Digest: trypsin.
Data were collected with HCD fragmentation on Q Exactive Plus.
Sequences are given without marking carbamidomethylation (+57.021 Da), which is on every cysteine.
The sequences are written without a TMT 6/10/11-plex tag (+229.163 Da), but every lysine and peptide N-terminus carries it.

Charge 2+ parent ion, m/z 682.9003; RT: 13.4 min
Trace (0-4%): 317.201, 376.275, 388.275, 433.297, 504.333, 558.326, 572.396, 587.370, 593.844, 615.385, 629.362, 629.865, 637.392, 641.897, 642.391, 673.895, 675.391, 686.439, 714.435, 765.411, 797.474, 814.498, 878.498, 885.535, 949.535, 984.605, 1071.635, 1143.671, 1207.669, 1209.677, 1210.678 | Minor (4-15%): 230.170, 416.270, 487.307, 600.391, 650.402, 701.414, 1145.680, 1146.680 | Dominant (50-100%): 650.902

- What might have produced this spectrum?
  SVAINM[+15.9949]AGK
Certainty: 99%
Close rivals: none

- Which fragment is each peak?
  230.170 -> tag ion | 317.201 -> b1 | 376.275 -> y1 | 388.275 -> a2 | 416.270 -> b2 | 433.297 -> y2 | 487.307 -> b3 | 504.333 -> y3 | 572.396 -> a4 | 587.370 -> y4-64 | 600.391 -> b4 | 650.902 -> prec-64^2 | 673.895 -> prec-18^2 | 686.439 -> a5 | 701.414 -> y5-64 | 714.435 -> b5 | 765.411 -> y5 | 797.474 -> b6-64 | 814.498 -> y6-64 | 878.498 -> y6 | 885.535 -> y7-64 | 949.535 -> y7 | 984.605 -> y8-64